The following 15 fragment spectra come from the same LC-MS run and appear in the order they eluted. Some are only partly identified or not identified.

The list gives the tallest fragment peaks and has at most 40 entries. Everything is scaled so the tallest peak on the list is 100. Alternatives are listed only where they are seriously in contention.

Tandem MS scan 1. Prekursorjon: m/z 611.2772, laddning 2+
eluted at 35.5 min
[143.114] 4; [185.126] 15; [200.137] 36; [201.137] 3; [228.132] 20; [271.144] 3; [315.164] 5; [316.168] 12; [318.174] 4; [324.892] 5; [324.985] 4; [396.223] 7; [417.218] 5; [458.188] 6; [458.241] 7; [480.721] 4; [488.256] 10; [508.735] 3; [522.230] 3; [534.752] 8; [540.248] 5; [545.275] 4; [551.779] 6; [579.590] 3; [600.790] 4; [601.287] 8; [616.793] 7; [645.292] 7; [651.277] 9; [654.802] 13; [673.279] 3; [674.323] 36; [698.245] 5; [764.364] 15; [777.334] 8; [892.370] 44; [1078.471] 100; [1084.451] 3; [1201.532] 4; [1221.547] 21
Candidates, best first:
1. DQDVIESC[+57.0215]QK	probable, 90%
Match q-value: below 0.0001; Species: Cuniculiplasma divulgatum
Marked peaks: {"b4": 458.188, "y8-H2O++": 480.721, "y4": 522.230, "y5": 651.277, "y6": 764.364, "precursor": 1221.547}
Likely also present: AIMAASGEAQNR, charge 2, m/z 609.80; its peaks: b3 316.168, y3 417.218, b5 458.241, y4 488.256, b6 545.275, y6 674.323

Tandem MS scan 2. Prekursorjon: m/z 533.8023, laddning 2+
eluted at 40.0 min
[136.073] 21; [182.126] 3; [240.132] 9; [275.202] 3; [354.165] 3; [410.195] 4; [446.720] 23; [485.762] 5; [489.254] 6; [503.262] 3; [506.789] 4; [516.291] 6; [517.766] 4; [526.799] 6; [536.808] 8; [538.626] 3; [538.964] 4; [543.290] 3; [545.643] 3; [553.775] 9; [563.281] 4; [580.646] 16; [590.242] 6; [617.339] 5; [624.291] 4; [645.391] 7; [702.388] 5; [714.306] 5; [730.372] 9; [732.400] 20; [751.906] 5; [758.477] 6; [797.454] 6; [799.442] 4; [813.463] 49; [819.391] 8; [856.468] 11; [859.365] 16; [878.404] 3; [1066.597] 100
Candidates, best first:
1. IPGPGAQSAIR	probable, 90%
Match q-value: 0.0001; Species: Cuniculiplasma divulgatum
Marked peaks: {"y7": 702.388, "y8": 799.442, "y9": 856.468, "precursor": 1066.597}

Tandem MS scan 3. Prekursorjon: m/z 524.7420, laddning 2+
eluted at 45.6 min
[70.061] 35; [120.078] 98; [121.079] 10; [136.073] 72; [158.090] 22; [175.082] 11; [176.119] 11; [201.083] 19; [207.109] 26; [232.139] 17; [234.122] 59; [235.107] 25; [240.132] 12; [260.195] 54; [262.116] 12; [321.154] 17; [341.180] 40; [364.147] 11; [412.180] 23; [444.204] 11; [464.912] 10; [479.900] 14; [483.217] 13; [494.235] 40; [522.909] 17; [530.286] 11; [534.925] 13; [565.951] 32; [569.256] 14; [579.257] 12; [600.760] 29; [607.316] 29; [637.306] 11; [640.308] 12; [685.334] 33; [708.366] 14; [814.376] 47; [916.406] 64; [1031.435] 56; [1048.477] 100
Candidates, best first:
1. YAEYFAER	probable, 90%
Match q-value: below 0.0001
Marked peaks: {"imm Y": 136.073, "y1-NH3": 158.090, "a2": 207.109, "b2": 235.107, "b3": 364.147, "y5": 685.334, "y6": 814.376, "precursor": 1048.477}

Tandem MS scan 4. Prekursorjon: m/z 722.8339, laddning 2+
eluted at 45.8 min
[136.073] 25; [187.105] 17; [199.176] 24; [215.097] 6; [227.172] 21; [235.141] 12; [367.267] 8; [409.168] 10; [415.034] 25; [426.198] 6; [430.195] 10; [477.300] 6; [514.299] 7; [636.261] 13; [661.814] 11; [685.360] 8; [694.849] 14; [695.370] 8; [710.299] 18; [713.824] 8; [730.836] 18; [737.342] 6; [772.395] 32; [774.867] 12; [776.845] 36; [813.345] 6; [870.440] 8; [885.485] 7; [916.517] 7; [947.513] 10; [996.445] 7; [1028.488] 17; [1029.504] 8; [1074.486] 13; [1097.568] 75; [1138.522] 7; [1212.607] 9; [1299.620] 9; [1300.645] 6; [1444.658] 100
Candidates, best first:
1. ATDEGTFNEAVYK	possible, 60%
Marked peaks: {"precursor-H2O++": 713.824, "y7": 870.440, "y9": 1028.488, "precursor": 1444.658}

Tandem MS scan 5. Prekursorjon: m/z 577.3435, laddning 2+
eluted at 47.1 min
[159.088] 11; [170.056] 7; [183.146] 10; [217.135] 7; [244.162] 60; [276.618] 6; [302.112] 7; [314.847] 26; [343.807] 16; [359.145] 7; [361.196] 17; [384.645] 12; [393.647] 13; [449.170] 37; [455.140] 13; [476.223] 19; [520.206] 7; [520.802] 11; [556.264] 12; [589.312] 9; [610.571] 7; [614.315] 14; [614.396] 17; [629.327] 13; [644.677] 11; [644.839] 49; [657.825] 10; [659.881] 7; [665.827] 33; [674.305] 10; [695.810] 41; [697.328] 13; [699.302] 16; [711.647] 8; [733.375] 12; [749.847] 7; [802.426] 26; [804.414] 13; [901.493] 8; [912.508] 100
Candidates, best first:
1. LKPITDEIPK	probable, 90%
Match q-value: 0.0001
Marked peaks: {"y2": 244.162, "y9++": 520.802, "internal-PITDE": 556.264, "y8": 912.508}

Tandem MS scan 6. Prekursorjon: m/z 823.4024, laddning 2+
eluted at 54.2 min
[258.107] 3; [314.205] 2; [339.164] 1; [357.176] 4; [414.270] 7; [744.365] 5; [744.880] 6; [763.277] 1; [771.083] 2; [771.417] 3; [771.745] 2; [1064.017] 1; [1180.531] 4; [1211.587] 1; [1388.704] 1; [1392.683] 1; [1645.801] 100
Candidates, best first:
1. QEVPDEEYEIPIGK	possible, 60%
Marked peaks: {"b2": 258.107, "b3-H2O": 339.164, "b3": 357.176, "y4": 414.270, "y12": 1388.704, "precursor": 1645.801}

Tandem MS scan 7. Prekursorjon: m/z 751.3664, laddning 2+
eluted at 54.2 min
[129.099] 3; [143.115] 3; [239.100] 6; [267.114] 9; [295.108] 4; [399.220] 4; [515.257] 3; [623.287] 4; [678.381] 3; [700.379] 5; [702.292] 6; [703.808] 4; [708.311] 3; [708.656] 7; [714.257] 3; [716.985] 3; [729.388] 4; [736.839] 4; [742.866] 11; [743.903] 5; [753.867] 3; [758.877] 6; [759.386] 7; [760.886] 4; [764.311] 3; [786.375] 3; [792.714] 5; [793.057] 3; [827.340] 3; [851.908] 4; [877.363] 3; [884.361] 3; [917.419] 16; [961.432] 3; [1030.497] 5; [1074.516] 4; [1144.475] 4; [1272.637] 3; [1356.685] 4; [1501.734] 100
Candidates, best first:
1. QTEILGEGPTWDR	probable, 90%
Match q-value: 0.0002; Species: Cuniculiplasma divulgatum
Marked peaks: {"precursor-NH3++": 742.866, "y8": 917.419, "y9": 1030.497, "y11": 1272.637, "precursor": 1501.734}

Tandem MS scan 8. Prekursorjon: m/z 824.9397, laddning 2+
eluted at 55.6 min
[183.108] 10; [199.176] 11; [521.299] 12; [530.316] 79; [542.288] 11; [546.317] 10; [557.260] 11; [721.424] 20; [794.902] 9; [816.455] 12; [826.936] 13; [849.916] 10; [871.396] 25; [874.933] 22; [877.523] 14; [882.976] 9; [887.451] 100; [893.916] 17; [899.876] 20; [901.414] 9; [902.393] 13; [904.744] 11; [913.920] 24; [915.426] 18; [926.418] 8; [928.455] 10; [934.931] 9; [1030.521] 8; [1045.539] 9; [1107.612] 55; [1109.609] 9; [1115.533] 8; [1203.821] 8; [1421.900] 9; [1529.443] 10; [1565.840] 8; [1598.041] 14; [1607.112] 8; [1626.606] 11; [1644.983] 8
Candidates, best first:
1. VGATNVTEGVTVVQFK	probable, 90%
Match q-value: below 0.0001
Marked peaks: {"y4": 521.299, "b6": 542.288, "y6": 721.424, "y8": 877.523, "b10": 928.455, "y10": 1107.612}

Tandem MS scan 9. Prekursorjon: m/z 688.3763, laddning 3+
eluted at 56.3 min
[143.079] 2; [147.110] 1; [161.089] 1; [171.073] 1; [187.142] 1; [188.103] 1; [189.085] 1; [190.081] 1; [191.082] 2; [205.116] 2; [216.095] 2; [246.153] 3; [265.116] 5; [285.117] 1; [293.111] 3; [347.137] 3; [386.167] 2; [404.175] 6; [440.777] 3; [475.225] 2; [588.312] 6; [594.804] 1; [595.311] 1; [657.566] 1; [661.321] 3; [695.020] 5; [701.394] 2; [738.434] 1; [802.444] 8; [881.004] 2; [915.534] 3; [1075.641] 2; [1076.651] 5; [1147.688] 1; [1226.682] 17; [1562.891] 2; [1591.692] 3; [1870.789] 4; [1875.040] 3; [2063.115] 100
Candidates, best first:
1. STNTPSSLQAPHIQEIVIK	probable, 90%
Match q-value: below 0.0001; Species: Cuniculiplasma divulgatum
Marked peaks: {"y1": 147.110, "b2-H2O": 171.073, "b2": 189.085, "b3-H2O": 285.117, "b4-H2O": 386.167, "b4": 404.175, "y13++": 738.434, "y16++": 881.004, "y9": 1076.651, "y10": 1147.688, "y14": 1562.891, "y17": 1875.040, "precursor": 2063.115}

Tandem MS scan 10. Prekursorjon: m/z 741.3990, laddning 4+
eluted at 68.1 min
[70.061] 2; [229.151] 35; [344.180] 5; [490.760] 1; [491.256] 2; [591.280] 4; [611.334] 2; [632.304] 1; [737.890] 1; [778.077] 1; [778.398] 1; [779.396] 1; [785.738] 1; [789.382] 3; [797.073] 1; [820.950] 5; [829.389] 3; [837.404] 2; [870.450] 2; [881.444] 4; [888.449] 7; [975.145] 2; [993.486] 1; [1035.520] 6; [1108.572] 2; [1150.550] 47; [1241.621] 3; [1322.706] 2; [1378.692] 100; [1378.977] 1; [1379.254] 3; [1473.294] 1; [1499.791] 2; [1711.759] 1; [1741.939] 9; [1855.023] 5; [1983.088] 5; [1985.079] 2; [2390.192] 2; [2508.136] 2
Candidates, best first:
1. NEKPVGANAVQITGGEPTIRDDILDVIK	possible, 60%
Marked peaks: {"b10++": 490.760, "b12++": 611.334, "y15++": 820.950, "b9": 881.444, "b11": 1108.572, "b13": 1322.706, "y16": 1741.939, "y17": 1855.023, "y18": 1983.088}

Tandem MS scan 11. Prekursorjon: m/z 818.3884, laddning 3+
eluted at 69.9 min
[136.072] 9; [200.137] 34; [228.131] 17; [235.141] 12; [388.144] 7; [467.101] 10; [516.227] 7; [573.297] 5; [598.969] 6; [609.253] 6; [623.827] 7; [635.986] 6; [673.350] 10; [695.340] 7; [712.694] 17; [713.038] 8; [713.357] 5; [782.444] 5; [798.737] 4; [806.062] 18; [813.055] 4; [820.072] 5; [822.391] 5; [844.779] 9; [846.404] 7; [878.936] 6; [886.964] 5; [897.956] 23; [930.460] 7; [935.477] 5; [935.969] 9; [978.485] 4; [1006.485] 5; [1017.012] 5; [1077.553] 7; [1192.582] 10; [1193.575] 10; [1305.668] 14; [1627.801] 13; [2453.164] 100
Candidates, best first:
1. MSTTYIEPGQHTFDELVEDIK	possible, 60%
Marked peaks: {"y15++": 878.936, "y16++": 935.477, "y17++": 1017.012, "y14": 1627.801, "precursor": 2453.164}

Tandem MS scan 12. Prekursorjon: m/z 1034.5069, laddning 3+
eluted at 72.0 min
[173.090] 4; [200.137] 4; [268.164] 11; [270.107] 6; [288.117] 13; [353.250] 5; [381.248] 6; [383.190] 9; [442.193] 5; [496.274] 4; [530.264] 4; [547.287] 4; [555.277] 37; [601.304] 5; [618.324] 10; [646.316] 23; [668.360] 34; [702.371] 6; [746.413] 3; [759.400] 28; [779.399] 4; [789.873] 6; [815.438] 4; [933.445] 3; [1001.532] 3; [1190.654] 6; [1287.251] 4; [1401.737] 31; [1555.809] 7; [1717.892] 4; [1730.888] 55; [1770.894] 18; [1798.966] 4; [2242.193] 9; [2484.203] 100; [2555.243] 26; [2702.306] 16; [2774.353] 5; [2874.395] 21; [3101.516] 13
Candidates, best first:
1. QVTAFAPGDGAINYIDEHDEVLVEGIGGSK	possible, 60%
Marked peaks: {"b4-NH3": 383.190, "b5-NH3": 530.264, "b5": 547.287, "b6-NH3": 601.304, "b6": 618.324, "y8": 746.413, "y24": 2484.203, "y25": 2555.243, "y26": 2702.306, "y28": 2874.395, "precursor": 3101.516}

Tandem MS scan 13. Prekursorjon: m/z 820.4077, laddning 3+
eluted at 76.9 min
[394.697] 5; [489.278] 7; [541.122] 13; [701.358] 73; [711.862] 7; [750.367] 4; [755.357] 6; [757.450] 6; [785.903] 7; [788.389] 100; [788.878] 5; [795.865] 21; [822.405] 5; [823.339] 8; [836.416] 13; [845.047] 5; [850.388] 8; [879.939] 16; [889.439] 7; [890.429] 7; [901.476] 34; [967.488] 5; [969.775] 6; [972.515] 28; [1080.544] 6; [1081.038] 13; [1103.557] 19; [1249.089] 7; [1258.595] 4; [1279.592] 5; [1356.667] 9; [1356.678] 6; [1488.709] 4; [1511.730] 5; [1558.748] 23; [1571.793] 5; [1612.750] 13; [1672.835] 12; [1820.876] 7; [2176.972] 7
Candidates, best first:
1. FSSPELDLPVDGVMALSPDLNSR	probable, 90%
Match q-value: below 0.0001
Marked peaks: {"y7++": 394.697, "y4": 489.278, "y6": 701.358, "y15++": 785.903, "y7": 788.389, "b8": 889.439, "y8": 901.476, "y9": 972.515, "y10": 1103.557, "b13": 1356.667, "b15": 1558.748}

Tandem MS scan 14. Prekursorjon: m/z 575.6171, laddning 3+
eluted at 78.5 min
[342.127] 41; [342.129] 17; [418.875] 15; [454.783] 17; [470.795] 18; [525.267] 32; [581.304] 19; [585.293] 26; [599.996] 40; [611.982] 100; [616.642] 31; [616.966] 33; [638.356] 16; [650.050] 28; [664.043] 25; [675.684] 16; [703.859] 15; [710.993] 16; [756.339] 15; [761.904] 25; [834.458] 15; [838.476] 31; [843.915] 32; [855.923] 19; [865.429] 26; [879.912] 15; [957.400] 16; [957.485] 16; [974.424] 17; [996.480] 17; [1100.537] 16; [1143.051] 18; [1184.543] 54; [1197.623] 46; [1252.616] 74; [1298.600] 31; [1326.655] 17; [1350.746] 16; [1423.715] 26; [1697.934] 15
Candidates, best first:
1. SDVPEDLMSLINTYK	confident, 99%
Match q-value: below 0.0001; Species: Cuniculiplasma divulgatum
Marked peaks: {"internal-PED": 342.129, "y4": 525.267, "y5": 638.356, "y12-NH3++": 703.859, "b7": 756.339, "y13++": 761.904, "y7": 838.476, "b9": 974.424, "y10": 1197.623, "y11": 1326.655, "y12": 1423.715}

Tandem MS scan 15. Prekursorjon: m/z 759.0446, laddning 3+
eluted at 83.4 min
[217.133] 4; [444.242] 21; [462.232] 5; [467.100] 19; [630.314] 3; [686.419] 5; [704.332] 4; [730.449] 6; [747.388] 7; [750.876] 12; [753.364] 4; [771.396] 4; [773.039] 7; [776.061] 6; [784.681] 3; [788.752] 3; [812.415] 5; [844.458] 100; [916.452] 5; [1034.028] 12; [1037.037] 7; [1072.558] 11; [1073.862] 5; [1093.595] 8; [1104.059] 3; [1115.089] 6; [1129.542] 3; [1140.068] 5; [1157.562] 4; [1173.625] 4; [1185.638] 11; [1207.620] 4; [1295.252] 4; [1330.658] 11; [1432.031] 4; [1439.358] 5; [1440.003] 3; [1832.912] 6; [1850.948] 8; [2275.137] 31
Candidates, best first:
1. MLEESIAAGVENFLNNVPEAK	possible, 60%
Marked peaks: {"a2": 217.133, "y4": 444.242, "precursor-NH3+++": 753.364, "y7": 771.396, "y20++": 1072.558, "precursor": 2275.137}

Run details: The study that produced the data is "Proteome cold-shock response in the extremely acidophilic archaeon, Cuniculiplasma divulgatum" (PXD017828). This sample is of Cuniculiplasma divulgatum origin. The sample: strain: S5 (JCM 30642T); material: cells; medium: modified DSMZ medium 88. Proteins were cut into peptides with trypsin.